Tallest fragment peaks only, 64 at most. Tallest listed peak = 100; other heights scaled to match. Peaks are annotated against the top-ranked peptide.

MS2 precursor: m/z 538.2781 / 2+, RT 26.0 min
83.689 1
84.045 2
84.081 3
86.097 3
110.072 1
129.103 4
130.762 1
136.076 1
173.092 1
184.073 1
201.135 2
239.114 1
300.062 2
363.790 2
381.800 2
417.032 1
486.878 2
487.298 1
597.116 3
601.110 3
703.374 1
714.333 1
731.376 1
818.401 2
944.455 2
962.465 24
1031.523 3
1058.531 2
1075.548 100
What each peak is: [(487.298, "y4"), (703.374, "y6"), (818.401, "y7"), (944.455, "b8"), (1075.548, "precursor"), (84.045, "imm. E-H2O"), (86.097, "imm. L/I")]
Peptide candidates: {"TRDSEAQRL": "90%"}
Mods: none
Formula: C42H74N16O17
Theoretical neutral mass: 1074.5418 Da
Explained intensity: 63%
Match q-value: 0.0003
Protein match: Stomatin (STOM, P27105)
Organism: Homo sapiens
Residues the ladder does not order: T1-R2, S4-E5, A6-R8

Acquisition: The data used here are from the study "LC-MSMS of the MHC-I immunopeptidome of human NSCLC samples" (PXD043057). The biological material was derived from Homo sapiens. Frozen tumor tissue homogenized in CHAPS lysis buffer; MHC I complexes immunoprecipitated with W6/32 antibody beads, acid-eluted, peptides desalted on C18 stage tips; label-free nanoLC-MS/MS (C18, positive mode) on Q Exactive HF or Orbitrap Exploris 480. Conditions of this sample: material: lung tumor tissue; clinical group: non-small cell lung carcinoma; extract: MHC class I immunoprecipitation (W6/32), eluted peptides. No protease step here; the peptides were measured undigested.